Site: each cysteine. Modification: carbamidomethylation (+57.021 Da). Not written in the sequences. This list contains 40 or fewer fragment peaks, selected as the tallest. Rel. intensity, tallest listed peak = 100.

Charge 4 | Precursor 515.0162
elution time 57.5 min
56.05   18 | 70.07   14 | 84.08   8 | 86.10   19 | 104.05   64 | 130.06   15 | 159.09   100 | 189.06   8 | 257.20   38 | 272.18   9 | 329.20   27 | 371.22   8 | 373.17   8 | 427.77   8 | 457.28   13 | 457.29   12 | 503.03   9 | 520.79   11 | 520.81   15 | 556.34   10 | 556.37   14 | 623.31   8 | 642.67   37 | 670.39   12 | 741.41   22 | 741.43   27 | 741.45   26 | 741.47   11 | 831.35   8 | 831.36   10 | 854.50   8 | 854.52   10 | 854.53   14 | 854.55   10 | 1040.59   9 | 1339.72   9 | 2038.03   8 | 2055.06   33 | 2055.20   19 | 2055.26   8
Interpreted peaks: 70.07 P immonium; 84.08 K-NH3 immonium; 86.10 L/I immonium; 104.05 M immonium; 159.09 W immonium; 329.20 y3; 371.22 y7²⁺; 373.17 WW internal; 427.77 y8²⁺; 457.29 y4; 520.81 y9²⁺; 642.67 y18³⁺; 670.39 y6; 741.45 y7; 831.36 b9; 854.52 y8; 1040.59 y9
Rank 1: MGSGKGSPEWWIANVKPGR
Reliability: 90%
Chemical formula: C92H141N27O25S
Calculated mass: 2056.0313 Da
Mass error: +2.2 ppm
Bonds covered: 8 of 18
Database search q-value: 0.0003
Protein match: Large ribosomal subunit protein uL16 (rplP, A0A2U8NMH0)
Taxon: Streptomyces globisporus
Precursor neutral mass: 2056.036 Da
Residues the ladder does not order: G2-E9, N14-V15, P17-R19

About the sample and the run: Sample source (organism): Streptomyces globisporus. Recorded for this sample: strain: M1 (rhizosphere isolate); material: mycelium (intracellular proteins); time: 3 days; extract: tryptic/Lys-C peptides of TCA-precipitated protein. Enzyme used for proteolysis: trypsin. Tandem mass spectra were obtained on TripleTOF 5600.